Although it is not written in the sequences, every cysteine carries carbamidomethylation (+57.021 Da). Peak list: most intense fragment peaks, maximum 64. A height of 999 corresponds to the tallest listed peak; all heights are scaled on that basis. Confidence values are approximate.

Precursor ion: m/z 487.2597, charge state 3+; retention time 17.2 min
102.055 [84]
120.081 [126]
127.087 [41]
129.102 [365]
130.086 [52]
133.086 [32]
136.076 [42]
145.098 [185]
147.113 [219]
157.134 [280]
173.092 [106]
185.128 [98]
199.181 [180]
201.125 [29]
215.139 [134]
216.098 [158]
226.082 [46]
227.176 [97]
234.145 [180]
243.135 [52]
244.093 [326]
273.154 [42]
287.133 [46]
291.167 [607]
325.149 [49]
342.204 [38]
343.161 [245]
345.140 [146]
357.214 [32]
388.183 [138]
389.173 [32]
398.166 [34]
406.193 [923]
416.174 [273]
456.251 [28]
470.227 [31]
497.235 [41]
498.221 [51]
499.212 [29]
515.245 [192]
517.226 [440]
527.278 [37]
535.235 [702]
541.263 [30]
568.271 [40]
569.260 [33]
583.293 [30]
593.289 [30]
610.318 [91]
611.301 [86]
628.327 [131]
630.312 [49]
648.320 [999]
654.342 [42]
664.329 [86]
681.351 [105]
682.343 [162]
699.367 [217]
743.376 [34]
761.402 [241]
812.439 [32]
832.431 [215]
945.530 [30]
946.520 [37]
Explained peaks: 147.113 -> y1 +K | 234.145 -> y2 +S | 291.167 -> y3 +G | 406.193 -> y4 +N[Deamidated] | 535.235 -> y5 +E | 648.320 -> y6 +L | 761.402 -> y7 +I | 832.431 -> y8 +A | 945.530 -> y9 +L | 173.092 -> b2 +AT | 287.133 -> b3 +N | 416.174 -> b4 +E | 515.245 -> b5 +V | 628.327 -> b6 +L | 699.367 -> b7 +A | 129.102 -> y1-H2O | 130.086 -> y1-NH3 | 273.154 -> y3-H2O | 388.183 -> y4-H2O | 517.226 -> y5-H2O | 630.312 -> y6-H2O | 398.166 -> b4-H2O | 497.235 -> b5-H2O | 498.221 -> b5-NH3 | 610.318 -> b6-H2O | 611.301 -> b6-NH3 | 681.351 -> b7-H2O | 682.343 -> b7-NH3 | 145.098 -> a2 | 157.134 -> internal LA-CO | 185.128 -> internal LA | 199.181 -> internal IL-CO | 215.139 -> internal LE-CO | 216.098 -> internal TN | 226.082 -> internal NE-H2O | 227.176 -> internal IL | 243.135 -> internal LE | 244.093 -> internal NE | 325.149 -> internal NEV-H2O | 342.204 -> internal EVL | 343.161 -> internal NEV | 345.140 -> internal TNE | 456.251 -> internal NEVL | 102.055 -> E immonium
Sequence: ATNEVLAILEN[Deamidated]GSK - very strong
Mass error: +0.5 ppm
Explained intensity: 92%
Bond coverage: 12 of 13
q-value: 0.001
Order not fixed by the main ion series: A1-T2

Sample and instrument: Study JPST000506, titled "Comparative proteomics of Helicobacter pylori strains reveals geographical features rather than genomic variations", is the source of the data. Experimental condition: organism: Helicobacter pylori. Protease: trypsin.